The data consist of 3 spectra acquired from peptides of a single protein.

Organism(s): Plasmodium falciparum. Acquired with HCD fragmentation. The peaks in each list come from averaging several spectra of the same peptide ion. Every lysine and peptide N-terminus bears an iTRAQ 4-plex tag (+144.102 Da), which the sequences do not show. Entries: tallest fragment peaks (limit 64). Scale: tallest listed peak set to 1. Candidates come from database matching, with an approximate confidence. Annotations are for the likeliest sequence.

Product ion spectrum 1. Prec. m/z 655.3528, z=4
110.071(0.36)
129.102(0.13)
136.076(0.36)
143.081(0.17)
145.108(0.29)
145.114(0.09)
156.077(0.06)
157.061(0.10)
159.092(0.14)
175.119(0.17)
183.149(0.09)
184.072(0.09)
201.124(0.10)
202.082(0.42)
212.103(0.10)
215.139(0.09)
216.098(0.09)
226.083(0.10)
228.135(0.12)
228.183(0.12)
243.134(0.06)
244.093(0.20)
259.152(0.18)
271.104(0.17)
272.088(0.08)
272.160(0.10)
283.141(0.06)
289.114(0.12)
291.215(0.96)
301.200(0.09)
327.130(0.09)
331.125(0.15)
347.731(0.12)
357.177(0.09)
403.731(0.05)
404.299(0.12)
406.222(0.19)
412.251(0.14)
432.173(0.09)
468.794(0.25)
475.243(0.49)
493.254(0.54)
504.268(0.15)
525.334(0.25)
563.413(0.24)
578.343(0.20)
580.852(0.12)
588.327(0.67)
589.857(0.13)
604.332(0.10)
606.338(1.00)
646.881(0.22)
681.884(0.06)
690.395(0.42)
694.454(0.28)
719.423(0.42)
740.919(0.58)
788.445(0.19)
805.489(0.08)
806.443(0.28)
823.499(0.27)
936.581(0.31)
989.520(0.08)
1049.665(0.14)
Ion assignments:
- y1, 291.22
- y2, 563.41
- y3, 694.45
- y3++, 347.73
- y4, 823.50
- y4++, 412.25
- y5, 936.58
- y5++, 468.79
- y6, 1049.67
- y6++, 525.33
- y7++, 589.86
- y8++, 646.88
- y9++, 690.40
- y10++, 740.92
- b1, 259.15
- b2, 406.22
- b3, 493.25
- b4, 606.34
- b5, 719.42
- y4-H2O, 805.49
- y7-H2O++, 580.85
- y9-NH3++, 681.88
- b3-H2O, 475.24
- b4-H2O, 588.33
- b6-H2O, 788.45
- b8-H2O, 989.52
- a4, 578.34
- internal SN-H2O, 184.07
- internal SL, 201.12
- internal SN, 202.08
- internal EL-CO, 215.14
- internal NE-CO, 216.10
- internal NE-H2O, 226.08
- internal EL, 243.13
- internal NE, 244.09
- internal SNS-H2O, 271.10
- internal SNS, 289.11
- internal SNE, 331.13
- internal NEL, 357.18
- internal TSNE, 432.17
- tag ion, 145.11
Assignment: NFSLISNSMTSNELLEMKK
ID confidence: high, 99%

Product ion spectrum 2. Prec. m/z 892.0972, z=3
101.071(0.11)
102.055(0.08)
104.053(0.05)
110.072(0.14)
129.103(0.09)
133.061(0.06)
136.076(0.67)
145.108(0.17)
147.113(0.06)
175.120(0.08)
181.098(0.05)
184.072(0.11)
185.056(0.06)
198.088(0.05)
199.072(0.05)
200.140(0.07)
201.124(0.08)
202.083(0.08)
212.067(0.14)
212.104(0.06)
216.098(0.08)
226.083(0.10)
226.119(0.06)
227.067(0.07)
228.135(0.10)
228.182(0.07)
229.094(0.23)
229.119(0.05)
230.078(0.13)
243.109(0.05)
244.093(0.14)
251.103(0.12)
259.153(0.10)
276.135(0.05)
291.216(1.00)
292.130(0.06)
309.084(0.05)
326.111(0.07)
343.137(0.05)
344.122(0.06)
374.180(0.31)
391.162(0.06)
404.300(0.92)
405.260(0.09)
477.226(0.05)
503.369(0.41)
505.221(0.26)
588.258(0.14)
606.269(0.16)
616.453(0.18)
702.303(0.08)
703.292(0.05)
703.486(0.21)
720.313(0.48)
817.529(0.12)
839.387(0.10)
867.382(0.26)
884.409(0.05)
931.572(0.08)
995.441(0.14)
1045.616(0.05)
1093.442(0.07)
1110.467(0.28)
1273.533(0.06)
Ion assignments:
- y1, 291.22
- y2, 404.30
- y3, 503.37
- y4, 616.45
- y5, 703.49
- y6, 817.53
- y7, 931.57
- y8, 1045.62
- b1, 259.15
- b2, 374.18
- b3, 505.22
- b4, 606.27
- b5, 720.31
- b6, 867.38
- b7, 995.44
- b8, 1110.47
- b9, 1273.53
- b4-H2O, 588.26
- b5-H2O, 702.30
- b5-NH3, 703.29
- b8-NH3, 1093.44
- a3, 477.23
- a6, 839.39
- internal NS-H2O, 184.07
- internal TN-H2O, 198.09
- internal SL, 201.12
- internal NS, 202.08
- internal TN, 216.10
- internal NN, 229.09
- internal QN, 243.11
- internal QD, 244.09
- internal FQ, 276.14
- internal YQ, 292.13
- internal NNN, 343.14
- internal FQD, 391.16
- imm. Q, 101.07
- imm. M, 104.05
- imm. Y, 136.08
- tag ion, 145.11
Assignment: NDMTNFQDYQNNNNNSLVLK
ID confidence: high, 99%

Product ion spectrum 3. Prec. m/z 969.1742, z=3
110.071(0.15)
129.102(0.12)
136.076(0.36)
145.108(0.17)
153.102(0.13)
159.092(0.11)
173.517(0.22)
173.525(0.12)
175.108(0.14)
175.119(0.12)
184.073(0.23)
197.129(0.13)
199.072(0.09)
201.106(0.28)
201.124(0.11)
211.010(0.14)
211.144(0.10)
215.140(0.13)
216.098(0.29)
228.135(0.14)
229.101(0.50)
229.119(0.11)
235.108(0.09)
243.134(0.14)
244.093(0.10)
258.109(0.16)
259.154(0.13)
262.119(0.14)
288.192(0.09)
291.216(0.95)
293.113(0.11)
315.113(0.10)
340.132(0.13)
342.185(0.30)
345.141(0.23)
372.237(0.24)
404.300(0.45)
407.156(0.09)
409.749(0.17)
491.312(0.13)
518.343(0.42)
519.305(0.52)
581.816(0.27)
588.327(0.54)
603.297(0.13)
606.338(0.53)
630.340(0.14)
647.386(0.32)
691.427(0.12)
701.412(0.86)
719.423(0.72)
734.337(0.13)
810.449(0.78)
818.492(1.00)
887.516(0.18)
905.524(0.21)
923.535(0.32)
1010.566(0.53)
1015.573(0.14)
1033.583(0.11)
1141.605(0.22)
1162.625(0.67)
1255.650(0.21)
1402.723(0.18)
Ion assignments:
- y1, 291.22
- y2, 404.30
- y3, 518.34
- y4, 647.39
- y5, 810.45
- y6, 923.54
- y7, 1010.57
- y8, 1141.61
- y9, 1255.65
- y10, 1402.72
- b1, 259.15
- b2, 372.24
- b3, 519.31
- b4, 606.34
- b5, 719.42
- b6, 818.49
- b7, 905.52
- b8, 1033.58
- b9, 1162.63
- b4-H2O, 588.33
- b5-H2O, 701.41
- b7-H2O, 887.52
- b8-H2O, 1015.57
- a3, 491.31
- a5, 691.43
- internal PM-CO, 201.11
- internal SI, 201.12
- internal SQ, 216.10
- internal NI, 228.14
- internal PM, 229.10
- internal FS, 235.11
- internal EN, 244.09
- internal QE, 258.11
- internal FN, 262.12
- internal YE, 293.11
- internal PML, 342.19
- internal SQE, 345.14
- internal YEN, 407.16
- internal PMLFN, 603.30
- internal PMLFNM, 734.34
- imm. Y, 136.08
- tag ion, 145.11
Assignment: NLFSIVSQEPMLFNMSIYENIK
ID confidence: high, 99%

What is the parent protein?
Multidrug resistance protein 1 (PF3D7_0523000, Q7K6A5).

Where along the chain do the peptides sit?
NFSLISNSMTSNELLEMKK (504-522), NDMTNFQDYQNNNNNSLVLK (1189-1208), NLFSIVSQEPMLFNMSIYENIK (1249-1270).

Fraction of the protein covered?
They cover 61 of 1419 residues (4%).